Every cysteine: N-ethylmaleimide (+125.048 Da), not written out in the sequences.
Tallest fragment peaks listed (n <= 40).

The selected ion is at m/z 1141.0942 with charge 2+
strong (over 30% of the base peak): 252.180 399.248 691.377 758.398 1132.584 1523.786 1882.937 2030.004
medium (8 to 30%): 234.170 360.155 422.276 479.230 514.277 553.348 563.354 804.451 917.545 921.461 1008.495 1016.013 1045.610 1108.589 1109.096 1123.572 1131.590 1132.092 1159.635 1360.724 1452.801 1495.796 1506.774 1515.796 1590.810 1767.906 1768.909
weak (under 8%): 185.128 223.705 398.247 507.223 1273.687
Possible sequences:
* ALAR(+10)PGDLIQNNSYPFDFPK(+8) (prob. 99%)
Formula: C92[13C]12H155N21[15N]6O30
Precursor mass error: +3.5 ppm
Source protein: Vacuolar protein sorting-associated protein 26 (Vps26, Q9W552)
Residues: 91-110
Organism: Drosophila melanogaster
Precursor neutral mass: 2280.174 Da
Residues the ladder does not order: A1-L2, A3-R4, P5-D7, P15-F16, P19-K20
Interpreted peaks:
185.128	b2
234.170	y2-H2O
252.180	y2
360.155	internal-PFD
399.248	y3
422.276	b4
507.223	internal-PFDF
514.277	y4
691.377	b7
758.398	y6
917.545	b9
921.461	y7
1008.495	y8
1045.610	b10
1132.092	precursor-H2O²⁺
1132.584	precursor-NH3²⁺
1273.687	b12
1360.724	b13
1495.796	a14
1523.786	b14
1590.810	y13
1767.906	b16
1768.909	b16 M+1
1882.937	b17
2030.004	b18

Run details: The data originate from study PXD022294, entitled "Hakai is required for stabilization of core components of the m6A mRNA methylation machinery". Taxon: Drosophila melanogaster. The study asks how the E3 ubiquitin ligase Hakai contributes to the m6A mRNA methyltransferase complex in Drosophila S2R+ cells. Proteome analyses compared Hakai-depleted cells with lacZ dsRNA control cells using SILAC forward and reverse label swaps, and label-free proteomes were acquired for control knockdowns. Sample details: strain: S2R+; material: cells; silac mix: Hakai knockdown (heavy) vs lacZ control knockdown (light), forward. Proteolysis was carried out with trypsin. Recorded with HCD fragmentation (instrument: Q Exactive Plus).